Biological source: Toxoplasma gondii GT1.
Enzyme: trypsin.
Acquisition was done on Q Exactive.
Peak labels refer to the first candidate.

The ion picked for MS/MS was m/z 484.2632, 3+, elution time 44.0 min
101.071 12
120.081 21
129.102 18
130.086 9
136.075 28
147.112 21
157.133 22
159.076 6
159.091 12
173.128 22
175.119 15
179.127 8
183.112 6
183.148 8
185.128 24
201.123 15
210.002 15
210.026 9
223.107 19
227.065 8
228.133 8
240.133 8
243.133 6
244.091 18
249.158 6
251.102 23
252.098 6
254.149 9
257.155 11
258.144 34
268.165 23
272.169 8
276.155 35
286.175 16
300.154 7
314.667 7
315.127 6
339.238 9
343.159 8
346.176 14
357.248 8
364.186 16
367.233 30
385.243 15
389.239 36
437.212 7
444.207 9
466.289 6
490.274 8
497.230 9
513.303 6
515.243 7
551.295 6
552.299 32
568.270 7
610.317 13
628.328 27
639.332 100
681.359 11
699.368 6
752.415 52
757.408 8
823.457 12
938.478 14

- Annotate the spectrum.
  - Imm-Q, 101.071
- y1-H2O, 129.102
- y1-NH3, 130.086
- Imm-Y, 136.075
- y1, 147.112
- a2, 157.133
- internal TV-CO, 173.128
- internal TV-H2O, 183.112
- b2, 185.128
- internal TV, 201.123
- internal SY-CO, 223.107
- internal VQ, 228.133
- internal IE, 243.133
- internal QD, 244.091
- internal SY, 251.102
- y2-H2O, 258.144
- b3-H2O, 268.165
- y2, 276.155
- b3, 286.175
- internal DAL, 300.154
- internal QDA, 315.127
- internal VQD, 343.159
- internal LSY-H2O, 346.176
- a4, 357.248
- internal LSY, 364.186
- b4-H2O, 367.233
- b4, 385.243
- y3, 389.239
- internal TVQD, 444.207
- b5, 513.303
- y4, 552.299
- b6-H2O, 610.317
- b6, 628.328
- y5, 639.332
- b7-H2O, 681.359
- b7, 699.368
- y6, 752.415
- y7, 823.457
- y8, 938.478

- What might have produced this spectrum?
  * IATVQDALSYIEK [99%]

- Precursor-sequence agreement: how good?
  Theoretical m/z 484.2644; mass error -2.6 ppm.

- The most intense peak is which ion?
  Identity of m/z 639.332: y5 - the last 5 residues (SYIEK), charge 1+.